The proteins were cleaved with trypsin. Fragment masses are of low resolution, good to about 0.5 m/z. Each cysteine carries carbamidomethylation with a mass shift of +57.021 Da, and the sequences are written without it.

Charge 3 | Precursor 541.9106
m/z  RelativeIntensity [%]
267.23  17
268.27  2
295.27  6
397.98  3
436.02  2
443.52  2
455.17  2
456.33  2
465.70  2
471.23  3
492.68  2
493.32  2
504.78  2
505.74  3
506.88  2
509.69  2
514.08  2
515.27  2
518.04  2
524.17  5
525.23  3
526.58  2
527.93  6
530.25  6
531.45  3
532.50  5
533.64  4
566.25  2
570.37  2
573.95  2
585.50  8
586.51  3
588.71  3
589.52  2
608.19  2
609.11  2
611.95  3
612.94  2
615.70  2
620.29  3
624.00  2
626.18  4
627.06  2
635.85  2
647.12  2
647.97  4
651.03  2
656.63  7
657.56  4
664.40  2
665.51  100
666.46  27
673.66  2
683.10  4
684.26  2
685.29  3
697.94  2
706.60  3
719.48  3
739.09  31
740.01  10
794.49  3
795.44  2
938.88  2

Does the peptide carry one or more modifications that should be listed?
None.

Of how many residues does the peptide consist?
13 residues in total.

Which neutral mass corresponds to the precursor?
From (m/z − 1.00728) × 3 we get 1622.710 Da.

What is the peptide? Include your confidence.
- FFCDLFGEDSMKK (almost certain)

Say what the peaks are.
665.51 y11^2, 739.09 y12^2, 267.23 a2, 585.50 y10^2, 295.27 b2, 527.93 y9^2, 794.49 y7, 397.98 y7^2, 455.17 b3, 570.37 b4

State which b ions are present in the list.
b2, b3 and b4.

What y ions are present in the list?
y7, y9, y10, y11 and y12.